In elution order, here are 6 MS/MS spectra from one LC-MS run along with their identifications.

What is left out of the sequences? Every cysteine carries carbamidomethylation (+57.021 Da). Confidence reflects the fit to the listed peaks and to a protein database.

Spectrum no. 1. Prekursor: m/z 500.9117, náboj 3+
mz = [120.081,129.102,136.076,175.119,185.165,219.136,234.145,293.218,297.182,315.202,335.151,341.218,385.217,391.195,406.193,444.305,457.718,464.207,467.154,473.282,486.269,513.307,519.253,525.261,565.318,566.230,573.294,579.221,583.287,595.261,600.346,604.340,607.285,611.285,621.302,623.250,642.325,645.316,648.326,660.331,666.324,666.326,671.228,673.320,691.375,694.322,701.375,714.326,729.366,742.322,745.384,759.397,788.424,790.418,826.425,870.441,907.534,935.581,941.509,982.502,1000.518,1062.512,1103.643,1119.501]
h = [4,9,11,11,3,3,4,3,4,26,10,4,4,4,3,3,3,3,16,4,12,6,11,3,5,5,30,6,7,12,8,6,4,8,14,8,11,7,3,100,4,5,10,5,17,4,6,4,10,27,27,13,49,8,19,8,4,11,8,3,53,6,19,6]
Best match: FKDGYMVSSGNPAK, probability 99%
Error: +3.6 ppm
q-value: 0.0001
Source protein: 40S ribosomal protein S3 (CHLRE_02g102250v5, A0A2K3E2C7)
Neutral mass: 1499.713 Da
Explained peaks: 120.08 (Imm-F), 129.10 (y(1)-H2O), 136.08 (Imm-Y), 315.20 (y(3)), 391.20 (b(3)), 486.27 (y(5)), 573.29 (y(6)), 583.29 (a(5)), 611.29 (b(5)), 642.33 (y(7)-H2O), 660.33 (y(7)), 714.33 (a(6)), 742.32 (b(6)), 759.40 (y(8))

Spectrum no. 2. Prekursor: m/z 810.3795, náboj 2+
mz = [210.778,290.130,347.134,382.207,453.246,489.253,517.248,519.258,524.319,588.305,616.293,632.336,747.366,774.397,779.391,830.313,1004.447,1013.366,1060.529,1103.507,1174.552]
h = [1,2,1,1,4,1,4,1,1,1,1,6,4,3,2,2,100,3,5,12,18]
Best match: VGAAM(+15.99)AVPCDITNER, probability 90%
Error: +0.1 ppm
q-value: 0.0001
Source protein: Uncharacterized protein (CHLRE_14g610501v5, A0A2K3CX72)
Neutral mass: 1618.744 Da
Explained peaks: 382.21 (b(5)-CH4SO), 453.25 (b(6)-CH4SO), 489.25 (a(6)), 517.25 (b(6)), 519.26 (y(4)), 632.34 (y(5)), 747.37 (y(6)), 1004.45 (y(8)), 1103.51 (y(9)), 1174.55 (y(10))

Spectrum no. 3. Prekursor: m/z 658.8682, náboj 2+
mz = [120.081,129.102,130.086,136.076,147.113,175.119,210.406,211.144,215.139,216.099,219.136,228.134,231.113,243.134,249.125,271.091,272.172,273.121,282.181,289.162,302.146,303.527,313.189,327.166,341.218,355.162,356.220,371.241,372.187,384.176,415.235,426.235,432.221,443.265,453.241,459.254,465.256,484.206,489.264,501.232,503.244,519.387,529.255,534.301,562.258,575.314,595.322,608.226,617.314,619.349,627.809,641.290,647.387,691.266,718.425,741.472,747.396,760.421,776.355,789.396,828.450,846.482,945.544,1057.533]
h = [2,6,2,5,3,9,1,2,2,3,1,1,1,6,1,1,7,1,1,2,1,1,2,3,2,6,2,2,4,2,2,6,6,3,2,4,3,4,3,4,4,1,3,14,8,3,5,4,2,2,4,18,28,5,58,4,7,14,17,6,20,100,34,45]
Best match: VGTNVQALYVPR, probability 99%
Error: -2.3 ppm
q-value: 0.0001
Neutral mass: 1315.722 Da
Explained peaks: 129.10 (a(2)), 136.08 (Imm-Y), 175.12 (y(1)), 216.10 (internal TN), 228.13 (internal VQ), 272.17 (y(2)), 273.12 (internal GTN), 313.19 (internal QAL), 355.16 (b(4)-NH3), 371.24 (y(3)), 372.19 (b(4)), 415.24 (y(7)-NH3++), 453.24 (b(5)-H2O), 534.30 (y(4)), 647.39 (y(5)), 718.43 (y(6)), 846.48 (y(7)), 945.54 (y(8))

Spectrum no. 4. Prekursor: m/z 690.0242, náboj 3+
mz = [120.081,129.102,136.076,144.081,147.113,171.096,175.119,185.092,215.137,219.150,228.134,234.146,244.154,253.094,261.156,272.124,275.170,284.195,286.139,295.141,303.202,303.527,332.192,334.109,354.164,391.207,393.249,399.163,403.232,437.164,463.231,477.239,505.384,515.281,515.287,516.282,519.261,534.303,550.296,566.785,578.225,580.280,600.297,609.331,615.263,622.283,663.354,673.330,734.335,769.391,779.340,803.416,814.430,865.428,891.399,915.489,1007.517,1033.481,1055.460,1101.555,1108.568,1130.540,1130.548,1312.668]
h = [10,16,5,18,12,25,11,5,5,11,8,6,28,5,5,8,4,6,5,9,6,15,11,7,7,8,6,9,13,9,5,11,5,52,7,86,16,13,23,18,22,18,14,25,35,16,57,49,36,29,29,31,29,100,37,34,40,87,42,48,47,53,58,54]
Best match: VPHGAGLGGGSGNAATTLFAANK, probability 90%
Error: +0.5 ppm
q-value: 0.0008
Source protein: GHMP kinase N-terminal domain-containing protein (CHLRE_02g145050v5, A8J0V1)
Neutral mass: 2067.051 Da
Explained peaks: 120.08 (Imm-F), 129.10 (y(1)-H2O), 147.11 (y(1)), 261.16 (y(2)), 332.19 (y(3)), 391.21 (b(4)), 403.23 (y(4)), 519.26 (b(6)), 550.30 (y(5)), 566.79 (b(14)++), 803.42 (b(10))

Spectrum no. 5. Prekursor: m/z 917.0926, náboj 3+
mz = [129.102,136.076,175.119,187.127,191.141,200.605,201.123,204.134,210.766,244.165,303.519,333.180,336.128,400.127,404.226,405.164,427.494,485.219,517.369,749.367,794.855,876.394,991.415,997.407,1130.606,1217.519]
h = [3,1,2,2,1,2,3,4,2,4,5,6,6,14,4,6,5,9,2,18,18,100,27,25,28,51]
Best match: ISLDTNLCMIKENPEDGPSCAATGR, probability 90%
Error: +1.6 ppm
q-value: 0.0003
Source protein: SPX domain-containing protein (CHLRE_09g402775v5, A0A2K3DF66)
Neutral mass: 2748.256 Da
Explained peaks: 175.12 (y(1)), 201.12 (b(2)), 404.23 (y(4)), 405.16 (internal LCM), 794.86 (y(15)++), 876.39 (y(9)), 991.42 (y(10)), 1217.52 (y(12))

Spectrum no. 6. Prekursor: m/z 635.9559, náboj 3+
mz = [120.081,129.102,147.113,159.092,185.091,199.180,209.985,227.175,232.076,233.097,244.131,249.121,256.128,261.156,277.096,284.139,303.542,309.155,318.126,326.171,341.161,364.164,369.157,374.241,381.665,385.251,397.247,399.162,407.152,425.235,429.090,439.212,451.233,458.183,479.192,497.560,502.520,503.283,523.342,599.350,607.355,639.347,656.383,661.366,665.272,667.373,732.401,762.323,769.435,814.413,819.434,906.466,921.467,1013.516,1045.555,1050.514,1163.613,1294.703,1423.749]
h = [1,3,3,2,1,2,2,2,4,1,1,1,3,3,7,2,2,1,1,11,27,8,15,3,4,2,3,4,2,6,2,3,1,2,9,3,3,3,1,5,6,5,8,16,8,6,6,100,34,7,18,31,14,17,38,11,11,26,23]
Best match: ACPLDVLEM(+15.99)VPWDGCK, probability 90%
Error: -0.6 ppm
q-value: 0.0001
Source protein: Photosystem I iron-sulfur center (psaC, Q00914)
Neutral mass: 1904.846 Da
Explained peaks: 129.10 (y(1)-H2O), 147.11 (y(1)), 159.09 (Imm-W), 232.08 (b(2)), 326.17 (internal PLD), 364.16 (y(3)), 381.67 (y(6)++), 399.16 (internal PWD), 479.19 (y(4)), 665.27 (y(5)), 762.32 (y(6))

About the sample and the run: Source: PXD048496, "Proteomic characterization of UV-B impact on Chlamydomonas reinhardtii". Sample organism: Chlamydomonas reinhardtii. The study examines how UV-B exposure changes the proteome of the green alga Chlamydomonas reinhardtii, with attention to photoprotection and light-harvesting complex proteins. Cells were exposed to UV-B or kept under a UV-B-blocking filter, both under dim white light, for 16 h, in three biological replicates each. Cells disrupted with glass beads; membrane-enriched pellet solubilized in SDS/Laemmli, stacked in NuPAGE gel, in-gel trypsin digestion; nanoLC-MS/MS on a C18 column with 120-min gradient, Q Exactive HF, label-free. Recorded for this sample: material: cells, membrane-enriched pellet; treatment: control (UV-B blocked); time: 16 h; medium: High Salt Medium. Digest: trypsin. Source instrument: Q Exactive HF.